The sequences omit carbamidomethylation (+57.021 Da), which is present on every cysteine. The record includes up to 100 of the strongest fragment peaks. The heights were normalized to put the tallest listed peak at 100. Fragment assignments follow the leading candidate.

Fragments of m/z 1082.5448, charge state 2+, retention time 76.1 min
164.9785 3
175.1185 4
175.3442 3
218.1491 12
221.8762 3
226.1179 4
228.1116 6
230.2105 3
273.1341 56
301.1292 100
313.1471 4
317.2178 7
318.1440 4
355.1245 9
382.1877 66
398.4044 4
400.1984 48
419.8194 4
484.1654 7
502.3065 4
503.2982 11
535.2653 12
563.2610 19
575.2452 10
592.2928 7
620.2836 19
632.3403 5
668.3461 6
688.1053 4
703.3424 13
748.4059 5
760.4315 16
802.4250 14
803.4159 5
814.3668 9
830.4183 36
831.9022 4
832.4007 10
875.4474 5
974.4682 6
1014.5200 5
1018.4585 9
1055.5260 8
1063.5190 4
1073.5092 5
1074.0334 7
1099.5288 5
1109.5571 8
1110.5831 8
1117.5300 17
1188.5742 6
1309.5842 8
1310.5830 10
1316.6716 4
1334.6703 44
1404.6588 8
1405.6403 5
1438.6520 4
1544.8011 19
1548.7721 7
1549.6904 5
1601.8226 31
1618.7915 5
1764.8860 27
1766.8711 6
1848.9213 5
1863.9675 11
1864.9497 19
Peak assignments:
mz,ion
218.1491,y2
317.2178,y3
503.2982,y4
632.3403,y5
760.4315,y6
875.4474,y7
1109.5571,y9
1334.6703,y11
1544.8011,y13
1601.8226,y14
1764.8860,y15
1863.9675,y16
301.1292,b2
400.1984,b3
563.2610,b4
620.2836,b5
830.4183,b7
1055.5260,b9
1404.6588,b12
1316.6716,y11-H2O
382.1877,b3-H2O
273.1341,a2
535.2653,a4
802.4250,a7
1074.0334,prec-NH3++
226.1179,int PQ
318.1440,int YGP
575.2452,int PQSFD
703.3424,int PQSFDK
Peptide candidates:
1) HYVYGPLPQSFDKEWVAK: 0.99
Modifications: none | Molecular formula: C104H146N24O27 | Calculated mass: 2163.0789 Da | Mass error: -1.8 ppm | Matched intensity: 72% | Measured neutral mass: 2163.075 Da | Residues the ladder does not order: H1-Y2, P6-L7, P8-Q9, S10-F11, A17-K18

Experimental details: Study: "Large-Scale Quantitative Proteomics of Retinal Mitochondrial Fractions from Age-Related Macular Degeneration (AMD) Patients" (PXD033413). Taxon: Homo sapiens. Sample details: material: retinal pigment epithelium, organelle-enriched fraction; clinical group: no AMD (Minnesota Grading System stage 1). Protein digestion was performed with trypsin. The experiment used Orbitrap Fusion Lumos as its mass spectrometer.